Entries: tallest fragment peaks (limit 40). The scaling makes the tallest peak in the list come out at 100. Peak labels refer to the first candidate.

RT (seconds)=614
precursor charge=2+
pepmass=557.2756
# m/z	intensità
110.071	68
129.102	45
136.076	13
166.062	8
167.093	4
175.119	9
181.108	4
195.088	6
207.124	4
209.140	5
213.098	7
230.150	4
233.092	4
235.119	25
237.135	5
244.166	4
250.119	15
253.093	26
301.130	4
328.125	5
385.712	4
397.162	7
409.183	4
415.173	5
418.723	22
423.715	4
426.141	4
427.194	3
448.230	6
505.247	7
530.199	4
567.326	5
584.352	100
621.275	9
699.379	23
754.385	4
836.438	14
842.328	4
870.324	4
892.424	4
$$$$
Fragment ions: 110.071 H immonium, 136.076 Y immonium, 175.119 y1, 250.119 a2, 253.093 internal HD, 301.130 internal YH, 397.162 b3-18, 415.173 b3, 418.723 y7^2, 530.199 b4, 567.326 y5-17, 584.352 y5, 699.379 y6, 836.438 y7
Proposed sequence: NYHDPAQLR, 99%
Modifications: none
Chemical formula: C48H72N16O15
Error: +0.3 ppm
Matched intensity: 63%
Residues whose order the peaks leave open: N1-Y2, P5-L8

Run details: Digest: trypsin. Fragmentation mode: HCD.